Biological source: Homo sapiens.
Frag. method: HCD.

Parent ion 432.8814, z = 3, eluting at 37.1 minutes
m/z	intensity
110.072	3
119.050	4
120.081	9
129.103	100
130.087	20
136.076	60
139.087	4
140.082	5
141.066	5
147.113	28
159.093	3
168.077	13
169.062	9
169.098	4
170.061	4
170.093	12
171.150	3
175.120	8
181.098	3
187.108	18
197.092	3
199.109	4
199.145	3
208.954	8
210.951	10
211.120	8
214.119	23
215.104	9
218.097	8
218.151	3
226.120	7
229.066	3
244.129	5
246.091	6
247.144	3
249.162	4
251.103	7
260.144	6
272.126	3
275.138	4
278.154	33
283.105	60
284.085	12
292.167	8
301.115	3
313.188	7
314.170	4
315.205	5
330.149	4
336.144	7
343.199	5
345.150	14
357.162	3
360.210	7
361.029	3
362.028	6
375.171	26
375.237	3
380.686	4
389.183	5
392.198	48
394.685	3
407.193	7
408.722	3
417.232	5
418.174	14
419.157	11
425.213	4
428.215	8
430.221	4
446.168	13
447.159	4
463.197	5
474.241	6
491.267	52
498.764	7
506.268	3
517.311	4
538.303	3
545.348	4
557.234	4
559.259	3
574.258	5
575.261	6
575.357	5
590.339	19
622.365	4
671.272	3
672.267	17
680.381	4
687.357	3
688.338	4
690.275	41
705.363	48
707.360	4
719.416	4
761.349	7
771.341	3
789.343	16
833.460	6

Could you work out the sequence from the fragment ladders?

The uncharged mass of the precursor at m/z 432.8814 (3+) is 1295.622 Da.

y ladder, starting at 19.018 for water plus a proton, read from the C-terminus:
y1 147.113: +128.095 = K
y2 278.154: +131.041 = M
y3 392.198: +114.044 = N
y4 491.267: +99.069 = V
y5 590.339: +99.072 = V
y6 705.363: +115.024 = D
y7 833.460: +128.097 = K
Interval from the last y ion to the full peptide (MH+): 463.17 = a gap, not read here

So far the sequence reads {463.17}KDVVNMK, with masses in place of the unread parts.

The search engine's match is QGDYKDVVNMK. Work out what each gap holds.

463.17 Da is QGDY, whose residues add up to 463.170.
Whole peptide: calculated 1295.618 Da, measured 1295.622.

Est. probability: 0.99
What each peak is:
| m/z | ion |
|---|---|
| 129.103 | y1-H2O+ |
| 136.076 | imm Y |
| 283.105 | b3-H2O+ |
| 491.267 | y4+ |
| 705.363 | y6+ |
| 392.198 | y3+ |
| 690.275 | b6-NH3+ |
| 278.154 | y2+ |
| 147.113 | y1+ |
| 375.171 | y3-NH3+ |
| 214.119 | int(VN) |
| 130.087 | y1-NH3+ |
| 590.339 | y5+ |
| 187.108 | int(DV-CO) |
| 789.343 | b7-NH3+ |
| 345.150 | b6-H2O++ |
| 446.168 | b4-H2O+ |
| 168.077 | b2-H2O+ |
| 215.104 | int(DV) |
| 169.062 | b2-NH3+ |
| 218.097 | int(NM-CO) |
| 292.167 | int(YK) |
| 428.215 | int(DVVN) |
| 313.188 | int(VVN) |
| 498.764 | y8++ |
| 407.193 | int(DYK) |
| 833.460 | y7+ |
| 474.241 | y4-NH3+ |
| 246.091 | int(NM) |
| 260.144 | y2-H2O+ |
| 343.199 | int(KDV) |
| 417.232 | y7++ |
| 244.129 | int(KD) |
| 314.170 | int(DVV) |
| 688.338 | y6-NH3+ |
| 301.115 | b3+ |
| 171.150 | int(VV-CO) |
| 408.722 | y7-NH3++ |
| 687.357 | y6-H2O+ |
| 199.145 | int(VV) |
| 394.685 | b7-H2O++ |